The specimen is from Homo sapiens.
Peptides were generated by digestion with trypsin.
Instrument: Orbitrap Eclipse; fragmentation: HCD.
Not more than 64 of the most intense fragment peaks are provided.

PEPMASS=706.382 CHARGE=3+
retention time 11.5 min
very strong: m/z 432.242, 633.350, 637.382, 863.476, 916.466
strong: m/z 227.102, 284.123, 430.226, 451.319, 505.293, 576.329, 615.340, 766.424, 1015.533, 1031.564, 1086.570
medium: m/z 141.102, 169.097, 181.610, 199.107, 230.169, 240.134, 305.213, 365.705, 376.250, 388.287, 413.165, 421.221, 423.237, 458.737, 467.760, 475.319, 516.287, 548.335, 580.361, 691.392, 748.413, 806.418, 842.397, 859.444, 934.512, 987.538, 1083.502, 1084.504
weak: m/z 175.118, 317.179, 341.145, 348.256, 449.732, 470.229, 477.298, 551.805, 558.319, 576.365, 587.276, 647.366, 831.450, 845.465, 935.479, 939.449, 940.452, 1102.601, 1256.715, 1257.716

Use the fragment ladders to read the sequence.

For precursor m/z 706.382 and charge 3+: neutral mass 2116.124 Da.

y-ion series, C-terminus onward, starting at 19.018 (water plus a proton):
y1 451.319: +432.301 = K(+304.21)
y2 580.361: +129.042 = E
y3 637.382: +57.021 = G
y4 766.424: +129.042 = E
y5 863.476: +97.052 = P
y6 934.512: +71.036 = A
y7 1031.564: +97.052 = P
y8 1102.601: +71.037 = A
Spacing between the final y ion and MH+: 1014.53 = an unassigned stretch

b ladder (N-terminus first), start = proton (1.007):
b1 376.250: +375.243 = A with the terminal +304.21
b2 505.293: +129.043 = E
b3 576.329: +71.036 = A
b4 633.350: +57.021 = G
b6 859.444: +226.094 = possibly E + P
b7 916.466: +57.022 = G
b8 1015.533: +99.067 = V
b9 1086.570: +71.037 = A

Result: (tmtpro)-AEAG[gap 226.094]GVAPAPEGEK(tmtpro), incomplete where a mass is shown.

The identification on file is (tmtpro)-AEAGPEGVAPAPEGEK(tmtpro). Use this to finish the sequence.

226.094: PE, 226.095 by calculation
Total: 2116.130 Da calculated, 2116.124 Da from the precursor.

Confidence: 0.99
Peak assignments:
int AP-CO: 141.102
int AP: 169.097
int PE-CO: 199.107
int PE: 227.102
int APA: 240.134
int GPE: 284.123
whole tag: 305.213
int GPEG: 341.145
a1: 348.256
b1: 376.250
int PEGE: 413.165
y5-H2O²⁺: 423.237
y5²⁺: 432.242
y1: 451.319
y6²⁺: 467.760
a2: 477.298
b2: 505.293
y7²⁺: 516.287
a3: 548.335
y8²⁺: 551.805
b3-H2O: 558.319
b3: 576.329
y2: 580.361
b4-H2O: 615.340
b4: 633.350
y3: 637.382
y4-H2O: 748.413
y4: 766.424
a6: 831.450
y5-H2O: 845.465
b6: 859.444
y5: 863.476
b7: 916.466
y6: 934.512
a8: 987.538
b8: 1015.533
y7: 1031.564
b9: 1086.570
y8: 1102.601